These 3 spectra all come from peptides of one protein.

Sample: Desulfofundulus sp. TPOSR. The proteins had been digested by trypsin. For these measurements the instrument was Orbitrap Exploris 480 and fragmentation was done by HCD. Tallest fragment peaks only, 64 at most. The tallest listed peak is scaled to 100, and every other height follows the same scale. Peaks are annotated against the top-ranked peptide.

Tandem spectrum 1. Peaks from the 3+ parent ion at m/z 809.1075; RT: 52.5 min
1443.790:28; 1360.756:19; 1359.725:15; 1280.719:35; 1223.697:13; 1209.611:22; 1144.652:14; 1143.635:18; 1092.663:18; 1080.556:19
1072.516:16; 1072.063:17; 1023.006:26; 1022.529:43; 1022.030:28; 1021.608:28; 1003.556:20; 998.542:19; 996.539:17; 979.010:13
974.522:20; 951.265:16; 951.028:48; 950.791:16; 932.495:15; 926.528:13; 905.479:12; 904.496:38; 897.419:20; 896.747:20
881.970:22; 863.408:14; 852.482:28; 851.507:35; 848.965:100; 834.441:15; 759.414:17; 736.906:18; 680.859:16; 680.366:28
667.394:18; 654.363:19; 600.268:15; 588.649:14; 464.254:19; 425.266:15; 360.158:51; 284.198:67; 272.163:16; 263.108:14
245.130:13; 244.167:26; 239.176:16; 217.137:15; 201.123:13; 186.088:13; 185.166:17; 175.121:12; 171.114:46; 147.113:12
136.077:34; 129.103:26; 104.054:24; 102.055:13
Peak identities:
ion	m/z
y1	175.121
y3	425.266
y5	667.394
y7	851.507
y9	1021.608
y10	1092.663
y11	1223.697
y12	1280.719
y13	1443.790
y16++	848.965
y20++	1022.030
b2	171.114
b3	284.198
imm. E	102.055
imm. M	104.054
imm. Y	136.077
y20++ isotope	1022.529
Proposed peptide: VALVSSGDPGVYGMAGLALEILHR, 0.99

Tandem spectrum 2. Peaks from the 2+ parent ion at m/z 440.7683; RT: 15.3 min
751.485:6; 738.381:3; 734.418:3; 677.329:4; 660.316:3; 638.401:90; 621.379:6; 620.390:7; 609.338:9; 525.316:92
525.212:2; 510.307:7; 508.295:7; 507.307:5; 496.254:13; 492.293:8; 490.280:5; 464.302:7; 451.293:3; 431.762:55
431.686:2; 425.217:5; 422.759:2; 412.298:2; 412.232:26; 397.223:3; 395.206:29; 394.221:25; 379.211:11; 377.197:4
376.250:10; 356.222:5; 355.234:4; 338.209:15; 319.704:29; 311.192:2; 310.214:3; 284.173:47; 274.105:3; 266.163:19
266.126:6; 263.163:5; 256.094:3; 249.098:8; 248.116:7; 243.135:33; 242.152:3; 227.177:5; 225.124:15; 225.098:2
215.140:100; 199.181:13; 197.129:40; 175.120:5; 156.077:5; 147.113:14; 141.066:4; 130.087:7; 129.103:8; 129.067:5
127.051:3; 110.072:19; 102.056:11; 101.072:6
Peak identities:
ion	m/z
y1	147.113
y2	284.173
y3	412.232
y4	525.316
y4++	263.163
y5	638.401
y5++	319.704
y6	751.485
y6++	376.250
b2	243.135
b3	356.222
b6	734.418
y1-H2O	129.103
y1-NH3	130.087
y2-H2O	266.163
y3-H2O	394.221
y3-NH3	395.206
y4-H2O	507.307
y4-NH3	508.295
y5-NH3	621.379
y5-NH3++	311.192
b2-H2O	225.124
b3-H2O	338.209
b4-H2O	451.293
a1	102.056
a2	215.140
p-H2O++	431.762
int LL-CO	199.181
int LL	227.177
int LQ	242.152
int QH	266.126
int LLQ	355.234
int LQH	379.211
int LLQH	492.293
imm. Q	101.072
imm. H	110.072
Proposed peptide: ELLLQHK, 0.99
Further peaks fit a co-eluting peptide: GSELASYR (2+, m/z 441.72): y1 175.120, b3 274.105, y3 425.217, y4 496.254, y5 609.338, y6 738.381

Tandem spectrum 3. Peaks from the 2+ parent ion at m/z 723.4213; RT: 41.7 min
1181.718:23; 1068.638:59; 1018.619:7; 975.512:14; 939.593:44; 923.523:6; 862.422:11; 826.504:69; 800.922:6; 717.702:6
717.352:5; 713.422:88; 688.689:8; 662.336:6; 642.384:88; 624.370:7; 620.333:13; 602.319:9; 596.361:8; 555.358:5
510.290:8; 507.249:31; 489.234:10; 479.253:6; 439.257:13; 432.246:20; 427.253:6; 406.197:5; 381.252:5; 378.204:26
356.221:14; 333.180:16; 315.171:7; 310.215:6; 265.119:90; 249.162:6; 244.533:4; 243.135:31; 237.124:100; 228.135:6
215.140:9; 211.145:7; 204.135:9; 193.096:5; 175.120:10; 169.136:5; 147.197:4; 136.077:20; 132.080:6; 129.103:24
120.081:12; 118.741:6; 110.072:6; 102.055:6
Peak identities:
ion	m/z
y2	204.135
y3	333.180
y4	432.246
y6	642.384
y7	713.422
y8	826.504
y9	939.593
y10	1068.638
y11	1181.718
b2	265.119
b3	378.204
b4	507.249
b5	620.333
y1-H2O	129.103
y3-H2O	315.171
y6-H2O	624.370
b4-H2O	489.234
b5-H2O	602.319
a2	237.124
a4	479.253
int PI	211.145
int IE-CO	215.140
int IE	243.135
int PIV	310.215
int IEL	356.221
int APIV	381.252
int YIE	406.197
int ELIA	427.253
int PIVE	439.257
imm. E	102.055
imm. Y	136.077
Proposed peptide: TYIELIAPIVEGK, 0.99

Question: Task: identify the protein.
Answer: Cobalt-precorrin 3 C17-methyltransferase (SAMN02745219_00950, A0A1M6DKQ3, Desulfofundulus thermosubterraneus).

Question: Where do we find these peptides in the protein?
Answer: TYIELIAPIVEGK (31-43), VALVSSGDPGVYGMAGLALEILHR (70-93), ELLLQHK (174-180).

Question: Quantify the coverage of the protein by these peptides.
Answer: 18% of the sequence (44 out of 240 residues).